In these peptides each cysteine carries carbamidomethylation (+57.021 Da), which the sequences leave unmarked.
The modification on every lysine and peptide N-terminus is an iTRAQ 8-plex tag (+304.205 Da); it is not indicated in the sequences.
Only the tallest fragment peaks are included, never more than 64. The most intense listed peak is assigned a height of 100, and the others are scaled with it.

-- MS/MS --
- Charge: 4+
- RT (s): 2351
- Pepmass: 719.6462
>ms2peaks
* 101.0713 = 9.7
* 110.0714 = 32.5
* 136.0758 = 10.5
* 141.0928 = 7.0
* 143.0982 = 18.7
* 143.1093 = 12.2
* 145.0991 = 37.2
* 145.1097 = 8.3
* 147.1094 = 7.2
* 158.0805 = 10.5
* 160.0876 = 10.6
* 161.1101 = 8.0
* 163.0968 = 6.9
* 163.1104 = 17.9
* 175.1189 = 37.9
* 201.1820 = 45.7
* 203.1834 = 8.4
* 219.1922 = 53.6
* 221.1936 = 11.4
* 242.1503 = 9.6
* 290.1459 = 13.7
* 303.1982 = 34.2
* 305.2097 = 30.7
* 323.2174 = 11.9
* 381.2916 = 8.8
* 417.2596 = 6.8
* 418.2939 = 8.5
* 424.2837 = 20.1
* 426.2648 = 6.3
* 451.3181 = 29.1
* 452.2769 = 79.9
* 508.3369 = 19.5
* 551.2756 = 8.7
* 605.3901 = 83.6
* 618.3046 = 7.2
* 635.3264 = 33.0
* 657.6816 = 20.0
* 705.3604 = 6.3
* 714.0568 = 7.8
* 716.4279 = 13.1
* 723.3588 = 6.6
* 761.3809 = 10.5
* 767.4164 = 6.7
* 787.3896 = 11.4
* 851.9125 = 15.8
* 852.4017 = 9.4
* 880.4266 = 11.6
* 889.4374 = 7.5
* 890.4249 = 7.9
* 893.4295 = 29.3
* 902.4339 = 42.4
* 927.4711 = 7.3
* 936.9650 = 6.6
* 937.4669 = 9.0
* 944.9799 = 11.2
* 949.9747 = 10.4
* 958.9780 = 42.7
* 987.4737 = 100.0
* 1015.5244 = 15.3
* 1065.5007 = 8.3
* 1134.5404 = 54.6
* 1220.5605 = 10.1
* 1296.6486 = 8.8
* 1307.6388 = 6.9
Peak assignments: y1 +K = 451.32, y2 +G = 508.34, y3 +P = 605.39, y3++ = 303.20, b3 +TND = 635.33, b11++ = 787.39, b12++ +E = 851.91, b13++ +T = 902.43, b14++ +L = 958.98, b15++ +I = 1015.52, y4-NH3 = 716.43, b3-NH3 = 618.30, b13-H2O++ = 893.43, b14-H2O++ = 949.97, immonium Q = 101.07, cleaved tag = 305.21
Leading candidate: TNDPVINREDDETLILQPGK [0.90]
Monoisotopic mass: 2874.5548 Da
Mass error: +0.3 ppm
Explained intensity: 34%
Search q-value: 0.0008

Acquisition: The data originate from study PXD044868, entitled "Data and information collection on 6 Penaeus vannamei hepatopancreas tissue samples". In terms of species, the sample is from Penaeus vannamei. Sample details: material: hepatopancreas; treatment: white spot syndrome virus infection; time: 12 h post infection. The digest was prepared with trypsin. Recorded on Q Exactive HF.